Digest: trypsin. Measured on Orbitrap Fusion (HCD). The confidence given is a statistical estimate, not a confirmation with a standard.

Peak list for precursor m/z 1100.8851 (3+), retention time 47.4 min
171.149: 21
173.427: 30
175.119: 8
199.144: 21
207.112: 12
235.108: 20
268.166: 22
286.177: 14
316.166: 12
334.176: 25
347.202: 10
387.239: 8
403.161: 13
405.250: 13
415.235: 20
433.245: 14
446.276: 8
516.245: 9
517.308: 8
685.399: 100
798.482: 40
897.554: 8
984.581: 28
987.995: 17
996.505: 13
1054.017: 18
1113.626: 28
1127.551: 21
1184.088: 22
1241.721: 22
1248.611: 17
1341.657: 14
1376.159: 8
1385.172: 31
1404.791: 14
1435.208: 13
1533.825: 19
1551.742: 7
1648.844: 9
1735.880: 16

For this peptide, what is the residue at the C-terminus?
R = arginine.

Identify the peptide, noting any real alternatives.
- VVSFVSWELFDQQSDEYKESVLPAAVTAR, confident

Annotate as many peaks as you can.
ion	m/z
y(1)+	175.119
y(3)+	347.202
y(4)+	446.276
y(5)+	517.308
y(7)+	685.399
y(8)+	798.482
y(9)+	897.554
y(10)+	984.581
y(11)+	1113.626
y(12)+	1241.721
y(13)+	1404.791
y(14)+	1533.825
y(15)+	1648.844
y(16)+	1735.880
y(18)++	996.505
y(19)++	1054.017
y(20)++	1127.551
y(21)++	1184.088
y(22)++	1248.611
y(23)++	1341.657
y(24)++	1385.172
y(27)++	1551.742
b(2)+	199.144
b(3)+	286.177
b(4)+	433.245
y(18)-NH3++	987.995
y(24)-H2O++	1376.159
b(3)-H2O+	268.166
b(4)-H2O+	415.235
a(2)+	171.149
a(4)+	405.250
int. SF-CO	207.112
int. SF	235.108
int. VSF-H2O	316.166
int. VSF	334.176
int. SWE	403.161
int. SWEL	516.245